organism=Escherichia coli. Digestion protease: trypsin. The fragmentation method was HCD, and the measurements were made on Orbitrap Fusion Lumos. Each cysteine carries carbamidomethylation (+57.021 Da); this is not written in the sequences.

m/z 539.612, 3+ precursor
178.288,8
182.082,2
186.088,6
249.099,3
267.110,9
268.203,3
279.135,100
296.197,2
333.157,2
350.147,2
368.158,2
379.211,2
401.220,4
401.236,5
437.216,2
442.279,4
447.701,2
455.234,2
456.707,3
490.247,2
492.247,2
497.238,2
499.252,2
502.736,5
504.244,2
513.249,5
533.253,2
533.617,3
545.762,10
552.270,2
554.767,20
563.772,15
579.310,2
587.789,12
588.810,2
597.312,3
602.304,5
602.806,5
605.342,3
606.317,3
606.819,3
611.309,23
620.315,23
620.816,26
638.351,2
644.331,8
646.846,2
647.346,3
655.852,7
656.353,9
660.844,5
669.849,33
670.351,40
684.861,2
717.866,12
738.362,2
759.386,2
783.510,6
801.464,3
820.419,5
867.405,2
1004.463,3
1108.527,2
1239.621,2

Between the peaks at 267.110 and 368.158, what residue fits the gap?
The gap amounts to 101.048; the matching residue is threonine (T) at residue mass 101.048.

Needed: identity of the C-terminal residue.
Tyrosine, i.e. Y.

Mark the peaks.
182.082  y1
279.135  y2
267.110  b2
368.158  b3
456.707  b7(2+)
513.249  b8(2+)
563.772  b9(2+)
1239.621  b10
620.315  b10(2+)
669.849  b11(2+)
249.099  b2-H2O
350.147  b3-H2O
447.701  b7-H2O(2+)
504.244  b8-H2O(2+)
1108.527  b9-H2O
554.767  b9-H2O(2+)
611.309  b10-H2O(2+)
660.844  b11-H2O(2+)
620.816  b10(2+) iso1
670.351  b11(2+) iso1

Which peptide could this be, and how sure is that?
EHTLFM(+15.99)HLTLVPY (firm, 98%)

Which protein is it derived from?
CTP synthase (pyrG, P0A7E7), residues 167 to 179.

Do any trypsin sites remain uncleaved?
Zero missed sites.

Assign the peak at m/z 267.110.
The ion b2 accounts for m/z 267.110: the first 2 residues (EH), charge 1+.

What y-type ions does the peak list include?
y1 and y2.